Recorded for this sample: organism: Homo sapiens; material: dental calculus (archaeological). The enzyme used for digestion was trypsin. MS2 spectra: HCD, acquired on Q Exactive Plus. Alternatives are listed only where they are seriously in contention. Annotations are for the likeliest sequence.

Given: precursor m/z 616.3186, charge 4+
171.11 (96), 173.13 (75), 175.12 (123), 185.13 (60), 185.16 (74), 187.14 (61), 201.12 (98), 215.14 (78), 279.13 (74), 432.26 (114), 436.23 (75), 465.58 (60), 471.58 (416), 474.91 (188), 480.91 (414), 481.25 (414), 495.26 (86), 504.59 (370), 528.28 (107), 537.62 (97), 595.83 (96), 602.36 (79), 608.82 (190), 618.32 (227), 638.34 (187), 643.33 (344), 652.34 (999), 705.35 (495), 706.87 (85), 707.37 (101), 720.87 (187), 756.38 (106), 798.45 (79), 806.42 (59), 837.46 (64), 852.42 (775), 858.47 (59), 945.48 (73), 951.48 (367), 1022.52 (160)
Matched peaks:
- 175.12: y1 +R
- 432.26: y4 +AVS
- 618.32: y6 +GE
- 705.35: y7 +S
- 852.42: y8 +F
- 951.48: y9 +V
- 1022.52: y10 +A
- 707.37: y20^3
- 608.82: b11^2
- 652.34: b12^2 +S
- 720.87: b13^2 +H
- 480.91: b13^3
- 756.38: b14^2 +A
- 504.59: b14^3
- 537.62: b15^3 +V
- 643.33: b12-18^2
- 171.11: internal-AV
- 185.13: internal-LA
- 481.25: b13^3 isotope
Best hit: ERGAERVLAYASHAVFSGEAVSR
Confidence: highly likely, 90%
Chemical formula: C106H168N34O34
Calculated mass: 2461.2462 Da
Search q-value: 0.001
Observed mass: 2461.245 Da
Residues the ladder does not order: E1-G3, A4-A11, G18-E19, A20-S22